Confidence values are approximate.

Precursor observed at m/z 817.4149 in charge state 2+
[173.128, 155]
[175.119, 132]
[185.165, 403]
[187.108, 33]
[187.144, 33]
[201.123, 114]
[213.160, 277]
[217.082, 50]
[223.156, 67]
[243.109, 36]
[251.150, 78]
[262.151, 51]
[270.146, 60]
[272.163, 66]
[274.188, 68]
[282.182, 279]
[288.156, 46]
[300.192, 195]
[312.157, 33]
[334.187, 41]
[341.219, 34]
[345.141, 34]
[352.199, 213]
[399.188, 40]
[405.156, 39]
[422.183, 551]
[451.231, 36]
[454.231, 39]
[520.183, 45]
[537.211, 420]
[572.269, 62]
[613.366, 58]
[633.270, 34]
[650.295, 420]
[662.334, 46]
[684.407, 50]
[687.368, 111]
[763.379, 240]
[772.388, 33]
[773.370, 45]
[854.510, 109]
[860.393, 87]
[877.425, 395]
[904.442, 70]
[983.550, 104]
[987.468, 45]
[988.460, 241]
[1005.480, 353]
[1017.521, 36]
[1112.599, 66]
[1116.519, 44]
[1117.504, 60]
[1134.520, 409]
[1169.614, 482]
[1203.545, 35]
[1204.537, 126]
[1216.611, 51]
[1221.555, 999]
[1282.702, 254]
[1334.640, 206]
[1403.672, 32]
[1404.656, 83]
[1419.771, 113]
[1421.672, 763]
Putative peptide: LVSLSEQNLIDC[Carbamidomethyl]SR
Confidence: confident
Modified residues: carbamidomethylation on C12
Molecular formula: C67H116N20O25S
Monoisotopic mass: 1632.8141 Da
Cleavages seen: 12 of 13
Precursor neutral mass: 1632.815 Da
Order not fixed by the main ion series: L1-V2
Annotated peaks:
* 175.119 = y1
* 262.151 = y2
* 422.183 = y3
* 537.211 = y4
* 650.295 = y5
* 763.379 = y6
* 877.425 = y7
* 1005.480 = y8
* 1134.520 = y9
* 1221.555 = y10
* 1334.640 = y11
* 1421.672 = y12
* 213.160 = b2
* 300.192 = b3
* 405.156 = y3-NH3
* 520.183 = y4-NH3
* 633.270 = y5-NH3
* 860.393 = y7-NH3
* 987.468 = y8-H2O
* 988.460 = y8-NH3
* 1116.519 = y9-H2O
* 1117.504 = y9-NH3
* 1203.545 = y10-H2O
* 1204.537 = y10-NH3
* 1403.672 = y12-H2O
* 1404.656 = y12-NH3
* 282.182 = b3-H2O
* 185.165 = a2
* 173.128 = int SL-CO
* 187.108 = int VS
* 201.123 = int SL
* 217.082 = int SE
* 243.109 = int QN
* 270.146 = int SLS-H2O
* 288.156 = int SLS
* 341.219 = int NLI
* 345.141 = int SEQ
Probable co-eluting peptide: TIHLGEEGIAPLEVR, charge 2, m/z 817.45; its peaks: y2 274.188, b3 352.199, y5 613.366, y6 684.407, y8 854.510, y9 983.550, y10 1112.599, y11 1169.614, y12 1282.702, y13 1419.771

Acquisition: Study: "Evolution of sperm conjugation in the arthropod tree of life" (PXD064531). The sample: organism: Cuerna striata; material: spermatostyles (pooled from several males); extract: SDS-PAGE gel slice, in-gel tryptic digest; fraction: gel slice 2. The enzyme used for digestion was trypsin. The mass spectrometer was Orbitrap Fusion Lumos.